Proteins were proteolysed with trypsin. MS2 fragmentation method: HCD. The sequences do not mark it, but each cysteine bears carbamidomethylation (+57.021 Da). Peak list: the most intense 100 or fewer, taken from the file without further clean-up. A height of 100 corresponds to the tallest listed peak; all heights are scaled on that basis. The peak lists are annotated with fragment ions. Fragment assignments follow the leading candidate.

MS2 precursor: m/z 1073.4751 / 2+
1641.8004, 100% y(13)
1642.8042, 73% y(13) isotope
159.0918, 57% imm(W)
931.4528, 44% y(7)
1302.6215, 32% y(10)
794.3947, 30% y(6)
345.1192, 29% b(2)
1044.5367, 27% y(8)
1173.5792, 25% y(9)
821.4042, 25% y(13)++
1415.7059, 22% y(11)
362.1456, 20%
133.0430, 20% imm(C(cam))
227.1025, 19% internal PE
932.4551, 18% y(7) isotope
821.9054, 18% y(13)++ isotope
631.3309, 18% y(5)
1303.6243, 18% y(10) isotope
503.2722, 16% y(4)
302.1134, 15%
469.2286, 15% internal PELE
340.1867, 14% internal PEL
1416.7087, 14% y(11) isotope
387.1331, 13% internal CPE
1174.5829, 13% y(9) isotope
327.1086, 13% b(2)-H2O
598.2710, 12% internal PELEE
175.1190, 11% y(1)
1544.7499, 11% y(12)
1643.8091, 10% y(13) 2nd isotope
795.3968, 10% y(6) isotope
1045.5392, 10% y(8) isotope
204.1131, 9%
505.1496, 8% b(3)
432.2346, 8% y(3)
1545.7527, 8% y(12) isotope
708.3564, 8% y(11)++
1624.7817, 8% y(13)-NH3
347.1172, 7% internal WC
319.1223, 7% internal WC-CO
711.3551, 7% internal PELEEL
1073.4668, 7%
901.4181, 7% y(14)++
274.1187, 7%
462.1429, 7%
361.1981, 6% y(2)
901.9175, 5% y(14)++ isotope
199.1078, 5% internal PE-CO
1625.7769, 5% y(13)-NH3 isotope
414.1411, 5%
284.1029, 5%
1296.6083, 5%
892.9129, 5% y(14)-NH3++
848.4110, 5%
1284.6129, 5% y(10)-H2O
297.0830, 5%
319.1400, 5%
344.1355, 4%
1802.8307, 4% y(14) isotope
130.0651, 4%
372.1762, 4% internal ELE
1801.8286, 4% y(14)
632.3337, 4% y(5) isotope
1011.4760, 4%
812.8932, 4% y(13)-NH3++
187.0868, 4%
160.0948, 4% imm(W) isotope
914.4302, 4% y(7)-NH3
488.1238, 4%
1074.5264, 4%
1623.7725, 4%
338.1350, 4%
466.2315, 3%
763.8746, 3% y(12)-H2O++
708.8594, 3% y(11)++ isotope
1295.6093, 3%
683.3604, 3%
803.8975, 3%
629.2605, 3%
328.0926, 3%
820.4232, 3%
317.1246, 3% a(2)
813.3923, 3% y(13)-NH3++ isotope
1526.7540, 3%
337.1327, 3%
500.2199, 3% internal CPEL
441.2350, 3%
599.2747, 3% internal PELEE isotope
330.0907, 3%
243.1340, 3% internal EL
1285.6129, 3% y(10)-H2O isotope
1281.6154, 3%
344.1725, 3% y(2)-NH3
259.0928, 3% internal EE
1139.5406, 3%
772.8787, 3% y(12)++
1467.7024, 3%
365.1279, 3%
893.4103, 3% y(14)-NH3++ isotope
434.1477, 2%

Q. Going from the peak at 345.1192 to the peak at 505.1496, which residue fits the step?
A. The difference is 160.0304, which corresponds to cysteine (C) with carbamidomethylation, residue mass 160.0306.

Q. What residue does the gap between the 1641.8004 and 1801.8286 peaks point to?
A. Measured gap 160.0282 versus residue mass 160.0306: a match to cysteine (C) with carbamidomethylation.

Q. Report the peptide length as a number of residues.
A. Peptide length = 16 residues.

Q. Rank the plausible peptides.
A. (carb)-DWCPELEELHYQAAWR
P(correct): 0.99

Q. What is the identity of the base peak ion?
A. At m/z 1641.8004 the ion is y(13), which denotes the last 13 residues (PELEELHYQAAWR), charge 1+.

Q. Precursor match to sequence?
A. Since the calculated m/z is 1073.4760, the error works out to -0.8 ppm.